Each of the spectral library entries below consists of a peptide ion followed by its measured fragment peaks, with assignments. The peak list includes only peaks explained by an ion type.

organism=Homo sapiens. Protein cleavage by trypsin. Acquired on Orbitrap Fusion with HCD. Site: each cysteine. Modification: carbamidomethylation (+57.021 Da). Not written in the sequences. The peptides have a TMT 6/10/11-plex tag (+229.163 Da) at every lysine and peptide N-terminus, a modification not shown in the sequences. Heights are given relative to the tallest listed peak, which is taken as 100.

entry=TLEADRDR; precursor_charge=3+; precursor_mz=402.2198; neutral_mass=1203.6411
m/z, RelativeIntensity, label
857.410, 13, y7-NH3
759.404, 18, b5
744.322, 27, y6-NH3
644.373, 6, b4
615.283, 41, y5-NH3
573.344, 55, b3
545.350, 12, a3
544.247, 41, y4-NH3
515.766, 23, b7^2+
458.197, 8, int. ADRD
446.245, 6, y3
444.302, 72, b2
437.721, 23, y7^2+
429.219, 25, y3-NH3
428.235, 7, y3-H2O
426.291, 6, b2-H2O
416.305, 18, a2
396.217, 6, precursor-H2O^3+
381.179, 7, y6^2+
331.217, 82, b1
316.658, 65, y5^2+
303.222, 16, a1
290.145, 30, y2
281.140, 6, y4^2+
273.116, 13, y2-NH3
272.627, 7, y4-NH3^2+
272.135, 12, y2-H2O
243.134, 6, int. LE
230.169, 26, whole tag
223.627, 77, y3^2+
215.139, 10, int. LE-CO
215.115, 5, y3-NH3^2+
175.118, 100, y1
158.092, 11, y1-NH3
END
Match confidence: near certain, 99%

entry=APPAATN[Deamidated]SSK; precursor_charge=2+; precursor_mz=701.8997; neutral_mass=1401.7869
m/z, RelativeIntensity, label
1102.594, 21, y9
1084.591, 3, y9-H2O
1005.536, 13, y8
908.477, 4, y7
853.461, 5, b7
837.446, 8, y6
766.413, 11, y5
665.367, 15, y4
553.258, 14, int. PPAATN[Deamidated]
551.799, 35, y9^2+
550.339, 42, y3
503.272, 11, y8^2+
494.270, 3, y8-H2O^2+
463.306, 8, y2
398.259, 5, b2
376.277, 13, y1
337.186, 4, int. PPAA
301.206, 40, b1
273.212, 27, a1
266.149, 5, int. PPA
240.134, 4, int. PAA
230.170, 100, whole tag
195.112, 5, int. PP
169.097, 7, int. PA
141.102, 4, int. PA-CO
END
Match confidence: near certain, 99%